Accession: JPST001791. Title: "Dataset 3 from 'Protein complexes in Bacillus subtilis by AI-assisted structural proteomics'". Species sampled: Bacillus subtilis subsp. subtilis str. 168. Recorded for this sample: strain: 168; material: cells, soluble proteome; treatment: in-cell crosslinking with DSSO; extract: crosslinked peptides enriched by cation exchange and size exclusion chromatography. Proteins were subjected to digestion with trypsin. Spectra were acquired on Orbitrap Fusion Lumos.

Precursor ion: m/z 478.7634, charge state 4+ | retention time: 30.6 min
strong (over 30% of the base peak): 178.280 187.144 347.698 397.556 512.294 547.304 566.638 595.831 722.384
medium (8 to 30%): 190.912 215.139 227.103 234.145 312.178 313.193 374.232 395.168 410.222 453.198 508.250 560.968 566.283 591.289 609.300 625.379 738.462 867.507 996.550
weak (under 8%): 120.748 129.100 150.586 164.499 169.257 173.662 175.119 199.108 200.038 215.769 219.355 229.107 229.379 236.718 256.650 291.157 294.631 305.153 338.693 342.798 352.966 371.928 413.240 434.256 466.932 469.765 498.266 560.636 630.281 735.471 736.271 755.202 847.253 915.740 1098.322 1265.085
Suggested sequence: TIEHQIPPEEIISIHR, probability 99%
PTMs: none; Calculated monoisotopic mass: 1911.0214 Da; Precursor error: +1.6 ppm; Intensity explained: 63%; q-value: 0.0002; Organism: Bacillus subtilis; Residues whose order the peaks leave open: T1-I2, E3-Q5, S13-I14
Annotated peaks:
| m/z | ion |
|---|---|
| 175.119 | y1 |
| 187.144 | a2 |
| 199.108 | int. PE-CO |
| 215.139 | b2 |
| 227.103 | int. PE |
| 256.650 | y4^2 |
| 305.153 | b5^2 |
| 312.178 | y2 |
| 313.193 | y5^2 |
| 395.168 | int. EHQ |
| 397.556 | y10^3 |
| 410.222 | b7^2 |
| 434.256 | y7^2 |
| 453.198 | int. PPEE |
| 508.250 | int. IEHQ |
| 512.294 | y4 |
| 547.304 | y9^2 |
| 566.283 | int. PPEEI |
| 566.638 | y14^3 |
| 591.289 | b5-H2O |
| 595.831 | y10^2 |
| 609.300 | b5 |
| 625.379 | y5 |
| 722.384 | b6 |
| 738.462 | y6 |
| 867.507 | y7 |
| 996.550 | y8 |